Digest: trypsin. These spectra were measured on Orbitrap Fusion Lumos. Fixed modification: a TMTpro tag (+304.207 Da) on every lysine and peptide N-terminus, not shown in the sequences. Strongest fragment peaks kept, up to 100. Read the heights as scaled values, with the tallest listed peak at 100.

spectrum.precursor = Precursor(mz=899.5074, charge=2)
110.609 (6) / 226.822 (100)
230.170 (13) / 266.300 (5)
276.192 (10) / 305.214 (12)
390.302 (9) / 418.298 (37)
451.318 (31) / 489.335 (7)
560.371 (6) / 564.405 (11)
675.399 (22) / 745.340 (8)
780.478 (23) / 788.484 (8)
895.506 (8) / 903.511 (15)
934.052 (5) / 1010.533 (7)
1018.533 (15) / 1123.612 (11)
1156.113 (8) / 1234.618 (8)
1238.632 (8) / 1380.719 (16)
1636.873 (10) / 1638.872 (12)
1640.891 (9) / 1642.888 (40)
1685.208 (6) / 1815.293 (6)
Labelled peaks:
451.318,y1
564.405,y2
780.478,y4
895.506,y5
1010.533,y6
1123.612,y7
1238.632,y8
1380.719,y10
418.298,b1
489.335,b2
560.371,b3
675.399,b4
788.484,b5
903.511,b6
1018.533,b7
1234.618,b9
390.302,a1
305.214,cleaved tag
Likeliest peptide: IAADIDDSELK (prob. 0.99)
Calculated monoisotopic mass: 1797.0017 Da
Share of listed intensity explained: 52%
Backbone bonds with an ion: 9 of 10
Measured neutral mass: 1797.000 Da